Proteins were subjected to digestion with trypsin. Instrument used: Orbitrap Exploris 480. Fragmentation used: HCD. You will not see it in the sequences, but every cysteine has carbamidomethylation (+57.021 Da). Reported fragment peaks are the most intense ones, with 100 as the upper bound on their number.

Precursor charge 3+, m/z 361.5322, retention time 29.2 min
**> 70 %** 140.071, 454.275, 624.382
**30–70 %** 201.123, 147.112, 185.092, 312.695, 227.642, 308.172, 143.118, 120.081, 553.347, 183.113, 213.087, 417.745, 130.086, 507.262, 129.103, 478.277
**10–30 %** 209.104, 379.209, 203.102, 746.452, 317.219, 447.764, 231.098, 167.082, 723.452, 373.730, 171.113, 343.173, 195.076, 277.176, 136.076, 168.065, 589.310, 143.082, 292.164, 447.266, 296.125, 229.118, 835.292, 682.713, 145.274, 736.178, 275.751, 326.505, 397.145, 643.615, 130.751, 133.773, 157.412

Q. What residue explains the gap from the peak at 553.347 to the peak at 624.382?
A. The observed gap, 71.035, agrees with the residue mass of alanine (A), 71.037.

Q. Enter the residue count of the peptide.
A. Its length is 10 residues.

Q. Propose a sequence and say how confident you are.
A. ETEVAVHAVK [0.99]

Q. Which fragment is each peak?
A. 129.10 (y1-H2O), 130.09 (y1-NH3), 147.11 (y1), 203.10 (a2), 213.09 (b2-H2O), 227.64 (y4++), 231.10 (b2), 277.18 (y5++), 308.17 (internal AVH), 312.70 (y6++), 317.22 (y3), 379.21 (internal AVHA), 417.75 (y8-H2O++), 454.28 (y4), 553.35 (y5), 624.38 (y6), 723.45 (y7)

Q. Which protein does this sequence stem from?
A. Cohesin subunit SA-1 isoform X1 (LOC113498292, A0A7E5W0K6), residues 448 to 457.

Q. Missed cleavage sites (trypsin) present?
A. Missed sites: 0.

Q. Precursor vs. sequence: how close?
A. The calculated m/z is 361.5329, so the error is -1.8 ppm.